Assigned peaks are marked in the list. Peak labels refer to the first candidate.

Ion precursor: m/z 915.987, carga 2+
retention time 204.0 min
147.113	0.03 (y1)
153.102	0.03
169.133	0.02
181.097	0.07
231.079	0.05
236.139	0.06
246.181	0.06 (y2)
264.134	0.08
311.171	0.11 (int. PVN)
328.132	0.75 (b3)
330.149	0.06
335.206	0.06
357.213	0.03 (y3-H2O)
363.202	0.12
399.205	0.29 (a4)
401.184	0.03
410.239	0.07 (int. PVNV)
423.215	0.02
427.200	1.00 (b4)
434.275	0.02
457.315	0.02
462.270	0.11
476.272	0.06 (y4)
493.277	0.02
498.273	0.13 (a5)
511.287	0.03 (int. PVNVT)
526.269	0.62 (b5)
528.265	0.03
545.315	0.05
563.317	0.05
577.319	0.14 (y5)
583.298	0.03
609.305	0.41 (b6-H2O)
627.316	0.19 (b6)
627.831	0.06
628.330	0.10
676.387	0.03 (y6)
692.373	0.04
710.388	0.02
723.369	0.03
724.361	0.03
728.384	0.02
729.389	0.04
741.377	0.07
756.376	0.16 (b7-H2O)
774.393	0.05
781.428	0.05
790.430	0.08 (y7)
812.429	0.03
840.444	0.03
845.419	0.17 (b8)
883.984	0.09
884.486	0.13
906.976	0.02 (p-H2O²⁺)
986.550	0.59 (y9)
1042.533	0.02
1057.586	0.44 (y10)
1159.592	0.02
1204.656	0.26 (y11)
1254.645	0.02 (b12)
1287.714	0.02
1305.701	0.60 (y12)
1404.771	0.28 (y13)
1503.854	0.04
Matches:
#1 (ac)-PGMVVTFAPVNVTTEVK | 0.99
Intensity explained: 78%
Backbone bonds with an ion: 12 of 16
Precursor neutral mass: 1829.959 Da
Order taken from the database: P1-M3, P9-V10, T14-E15

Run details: The specimen is from Homo sapiens. Digestion of the proteins employed trypsin. Peptides were fragmented with HCD.